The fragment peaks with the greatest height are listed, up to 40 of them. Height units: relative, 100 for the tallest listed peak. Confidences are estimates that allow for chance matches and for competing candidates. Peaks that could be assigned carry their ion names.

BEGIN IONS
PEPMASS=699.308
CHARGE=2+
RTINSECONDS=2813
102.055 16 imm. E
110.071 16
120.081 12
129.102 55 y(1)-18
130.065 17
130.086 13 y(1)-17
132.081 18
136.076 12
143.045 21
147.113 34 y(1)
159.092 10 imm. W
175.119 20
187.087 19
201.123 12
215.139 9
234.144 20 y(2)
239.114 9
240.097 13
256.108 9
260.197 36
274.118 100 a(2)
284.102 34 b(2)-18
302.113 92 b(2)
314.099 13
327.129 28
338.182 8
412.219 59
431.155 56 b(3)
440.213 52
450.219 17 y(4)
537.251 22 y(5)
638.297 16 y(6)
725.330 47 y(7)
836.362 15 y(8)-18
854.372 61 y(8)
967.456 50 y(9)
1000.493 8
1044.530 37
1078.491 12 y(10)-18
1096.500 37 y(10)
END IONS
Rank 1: DWEIESTSSESK (99%)
Calculated monoisotopic mass: 1396.5994 Da | Explained intensity: 62% | Bonds covered: 9 of 11 | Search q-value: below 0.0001 | Organism: Homo sapiens | Precursor neutral mass: 1396.601 Da | Residues the ladder does not order: D1-W2, S9-E10

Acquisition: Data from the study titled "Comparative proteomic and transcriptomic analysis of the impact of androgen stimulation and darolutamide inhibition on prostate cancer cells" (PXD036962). Biological source: Homo sapiens. Recorded for this sample: strain: VCaP; material: prostate cancer cell line. Proteolytic enzyme: trypsin. Which instrument and fragmentation? Q Exactive Plus and HCD.